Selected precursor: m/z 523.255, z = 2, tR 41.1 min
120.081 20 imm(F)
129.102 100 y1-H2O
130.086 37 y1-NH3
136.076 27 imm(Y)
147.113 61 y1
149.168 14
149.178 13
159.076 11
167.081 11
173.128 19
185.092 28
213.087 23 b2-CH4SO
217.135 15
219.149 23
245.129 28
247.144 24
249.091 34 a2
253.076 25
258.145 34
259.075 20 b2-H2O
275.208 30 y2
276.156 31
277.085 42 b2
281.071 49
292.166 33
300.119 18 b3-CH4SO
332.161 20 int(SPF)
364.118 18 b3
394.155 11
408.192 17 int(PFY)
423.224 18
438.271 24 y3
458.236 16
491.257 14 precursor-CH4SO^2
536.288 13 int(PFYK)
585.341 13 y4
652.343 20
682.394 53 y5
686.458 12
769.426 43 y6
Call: M[+15.9949]ESPFYKK
ID confidence: near certain, 99%
Chemical formula: C48H72N10O14S
Intensity explained: 59%
Bonds covered: 6 of 7
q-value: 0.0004
Source protein: Uridylate kinase (pyrH, Q8R6G5)
Stretches of unproven order: M1-E2

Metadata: Biological source: Fusobacterium nucleatum subsp. nucleatum ATCC 23726. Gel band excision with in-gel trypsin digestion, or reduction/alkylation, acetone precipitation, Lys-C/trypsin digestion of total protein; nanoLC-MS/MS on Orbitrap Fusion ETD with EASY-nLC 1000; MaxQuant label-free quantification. Conditions of this sample: strain: ATCC 23726; material: cells; genome: NZ_CP028109.1. Digest: trypsin. Peptides were fragmented with HCD and the spectra were recorded on Orbitrap Fusion.